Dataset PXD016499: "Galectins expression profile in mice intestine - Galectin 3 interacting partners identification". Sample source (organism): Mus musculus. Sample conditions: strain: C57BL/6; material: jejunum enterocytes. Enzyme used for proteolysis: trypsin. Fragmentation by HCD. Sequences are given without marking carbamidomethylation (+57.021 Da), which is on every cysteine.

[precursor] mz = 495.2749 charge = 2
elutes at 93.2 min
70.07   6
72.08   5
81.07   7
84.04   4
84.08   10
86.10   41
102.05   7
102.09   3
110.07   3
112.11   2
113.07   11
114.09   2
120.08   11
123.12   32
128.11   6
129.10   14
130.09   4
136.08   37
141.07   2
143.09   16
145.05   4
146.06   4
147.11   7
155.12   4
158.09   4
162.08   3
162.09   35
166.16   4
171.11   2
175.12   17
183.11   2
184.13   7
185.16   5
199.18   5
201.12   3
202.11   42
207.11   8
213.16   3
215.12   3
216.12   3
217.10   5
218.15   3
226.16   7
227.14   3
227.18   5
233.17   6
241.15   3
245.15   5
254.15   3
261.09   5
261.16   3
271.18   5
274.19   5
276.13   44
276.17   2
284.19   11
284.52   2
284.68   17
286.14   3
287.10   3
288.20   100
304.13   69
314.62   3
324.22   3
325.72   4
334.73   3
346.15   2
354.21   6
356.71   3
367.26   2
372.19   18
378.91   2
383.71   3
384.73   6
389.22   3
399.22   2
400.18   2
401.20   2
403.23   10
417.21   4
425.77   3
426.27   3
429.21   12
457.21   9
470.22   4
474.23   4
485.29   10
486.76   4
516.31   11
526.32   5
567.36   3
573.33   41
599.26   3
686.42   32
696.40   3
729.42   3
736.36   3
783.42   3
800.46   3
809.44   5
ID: (+26)-YNLGLDLR 85%
Modified residues: an acetaldehyde adduct on the N-terminus
Calculated mass: 988.5342 Da
Error: +1.1 ppm
Share of listed intensity explained: 52%
Bond coverage: 7 of 7
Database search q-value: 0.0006
From protein: Glutamate dehydrogenase 1, mitochondrial (Glud1, P26443)
Taxon: Mus musculus
Neutral mass: 988.535 Da
Fragment matches: 288.20 (y2) | 304.13 (b2) | 276.13 (a2) | 86.10 (imm. L/I) | 573.33 (y5) | 136.08 (imm. Y) | 162.09 (a1) | 686.42 (y6) | 175.12 (y1) | 516.31 (y4) | 403.23 (y3) | 457.21 (b4-NH3) | 271.18 (y2-NH3) | 417.21 (b3) | 474.23 (b4) | 158.09 (y1-NH3) | 486.76 (precursor-NH3++) | 800.46 (y7) | 286.14 (internal GLD) | 389.22 (a3) | 287.10 (b2-NH3) | 171.11 (internal LG) | 400.18 (b3-NH3) | 399.22 (internal LGLD)